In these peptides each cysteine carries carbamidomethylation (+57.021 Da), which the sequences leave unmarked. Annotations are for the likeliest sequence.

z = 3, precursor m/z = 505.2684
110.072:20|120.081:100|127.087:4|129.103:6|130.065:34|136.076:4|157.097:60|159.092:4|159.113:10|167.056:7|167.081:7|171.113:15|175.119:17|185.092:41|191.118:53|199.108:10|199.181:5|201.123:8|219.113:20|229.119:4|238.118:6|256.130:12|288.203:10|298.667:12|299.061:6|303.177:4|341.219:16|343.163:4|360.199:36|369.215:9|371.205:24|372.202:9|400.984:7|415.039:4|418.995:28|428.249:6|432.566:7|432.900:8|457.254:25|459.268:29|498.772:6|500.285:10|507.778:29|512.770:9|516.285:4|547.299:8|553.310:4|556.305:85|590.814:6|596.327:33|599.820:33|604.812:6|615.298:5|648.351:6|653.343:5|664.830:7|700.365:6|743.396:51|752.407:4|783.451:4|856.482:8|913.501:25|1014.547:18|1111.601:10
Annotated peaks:
175.119 y1
303.177 y3
360.199 y4
459.268 y5
596.327 y6
298.667 y6++
743.396 y7
372.202 y7++
856.482 y8
913.501 y9
457.254 y9++
1014.547 y10
507.778 y10++
1111.601 y11
556.305 y11++
599.820 y12++
648.351 y13++
432.566 y13+++
219.113 b2
498.772 y10-H2O++
547.299 y11-H2O++
590.814 y12-H2O++
191.118 a2
129.103 internal VG-CO
157.097 internal VG
167.081 internal PS-H2O
171.113 internal GI
185.092 internal PS
199.108 internal PT
238.118 internal APS-H2O
256.130 internal APS
343.163 internal SPTG
369.215 internal PTGI
516.285 internal PTGIF
653.343 internal PTGIFH
110.072 imm(H)
120.081 imm(F)
432.900 y13+++ 13C
Top candidate: FAPSPTGIFHVGGAR
Confidence in the match: confident
PTMs: none
Formula: C70H104N20O18
Calculated monoisotopic mass: 1512.7837 Da
Precursor mass error: -0.2 ppm
Explained intensity: 78%
Cleavages seen: 12 of 14
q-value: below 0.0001
Species: Frankia alni
Neutral mass: 1512.783 Da
Order not fixed by the main ion series: F1-A2, G13-A14

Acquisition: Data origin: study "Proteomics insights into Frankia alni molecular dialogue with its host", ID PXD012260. Organism(s): Frankia alni ACN14a. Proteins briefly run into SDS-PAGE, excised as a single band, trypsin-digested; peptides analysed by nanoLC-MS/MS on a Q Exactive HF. The sample: strain: ACN14a. Enzymatic digestion was performed using trypsin.